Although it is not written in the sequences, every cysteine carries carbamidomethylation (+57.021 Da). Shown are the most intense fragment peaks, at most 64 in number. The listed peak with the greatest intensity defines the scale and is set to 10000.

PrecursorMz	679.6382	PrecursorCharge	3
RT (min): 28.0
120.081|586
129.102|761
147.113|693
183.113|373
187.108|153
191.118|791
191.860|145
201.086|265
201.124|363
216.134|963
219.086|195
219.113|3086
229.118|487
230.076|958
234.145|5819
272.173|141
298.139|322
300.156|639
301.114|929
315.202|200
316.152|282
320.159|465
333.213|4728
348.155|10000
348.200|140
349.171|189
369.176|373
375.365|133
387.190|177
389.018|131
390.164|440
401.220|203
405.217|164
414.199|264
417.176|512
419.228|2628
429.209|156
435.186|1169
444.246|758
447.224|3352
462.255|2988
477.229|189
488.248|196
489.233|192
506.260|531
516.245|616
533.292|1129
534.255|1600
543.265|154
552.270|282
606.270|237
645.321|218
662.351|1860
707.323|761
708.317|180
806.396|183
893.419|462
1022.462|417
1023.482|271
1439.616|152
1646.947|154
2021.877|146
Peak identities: 147.113 is y1 +K; 234.145 is y2 +S; 349.171 is y3 +D; 477.229 is y4 +Q; 606.270 is y5 +E; 707.323 is y6 +T; 893.419 is y8 +SV; 1022.462 is y9 +E; 230.076 is b2 +DN; 301.114 is b3 +A; 414.199 is b4 +L; 129.102 is y1-H2O; 216.134 is y2-H2O; 298.139 is internal-ESV-H2O; 316.152 is internal-ESV
Hits: {"DNALQSGNSQESVTEQDSK": "confident, 99%"}
Elemental formula: C79H129N25O38
Theoretical neutral mass: 2035.8930 Da
Precursor error: -0.1 ppm
Intensity explained: 23%
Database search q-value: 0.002
Specificity: one end was not made by the enzyme
Order not fixed by the main ion series: D1-N2, Q5-Q10, S12-V13

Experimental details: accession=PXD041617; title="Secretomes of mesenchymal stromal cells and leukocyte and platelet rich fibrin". The sample originates from Homo sapiens. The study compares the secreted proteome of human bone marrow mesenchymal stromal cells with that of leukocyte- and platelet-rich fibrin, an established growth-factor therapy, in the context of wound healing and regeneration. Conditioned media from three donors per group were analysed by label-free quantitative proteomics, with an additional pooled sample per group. Sample conditions: material: L-PRF conditioned medium; extract: conditioned medium, 3 kDa ultrafiltration. Cleaved with trypsin. Run on LTQ Orbitrap Elite, fragmented with HCD.